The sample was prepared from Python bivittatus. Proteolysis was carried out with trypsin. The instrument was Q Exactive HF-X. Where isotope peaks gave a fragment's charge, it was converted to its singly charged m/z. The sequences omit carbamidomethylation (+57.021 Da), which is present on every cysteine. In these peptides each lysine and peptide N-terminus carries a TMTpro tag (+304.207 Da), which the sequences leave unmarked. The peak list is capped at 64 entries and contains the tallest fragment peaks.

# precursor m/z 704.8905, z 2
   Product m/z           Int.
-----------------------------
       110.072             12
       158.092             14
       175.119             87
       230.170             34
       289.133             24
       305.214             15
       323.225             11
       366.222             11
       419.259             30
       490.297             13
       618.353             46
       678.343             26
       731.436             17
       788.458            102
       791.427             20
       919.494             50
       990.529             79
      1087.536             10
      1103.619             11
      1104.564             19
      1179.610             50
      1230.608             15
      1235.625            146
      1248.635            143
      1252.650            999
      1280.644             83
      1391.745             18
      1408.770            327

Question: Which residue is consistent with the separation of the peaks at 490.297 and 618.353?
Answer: The distance between the peaks is 128.056, which fits the residue mass of glutamine (Q), 128.059.

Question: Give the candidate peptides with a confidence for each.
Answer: NAQLGMALMR (very high, 99%)

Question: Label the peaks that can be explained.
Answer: precursor 1408.770; b5 788.458; y1 175.119; b7 990.529; b6 919.494; b3 618.353; b1 419.259; y6 678.343; y2-NH3 289.133; y7 791.427; b4 731.436; whole tag 305.214; y1-NH3 158.092; b2 490.297; b8 1103.619

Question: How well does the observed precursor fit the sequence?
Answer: The mass error is +0.9 ppm, as the calculated m/z is 704.8898.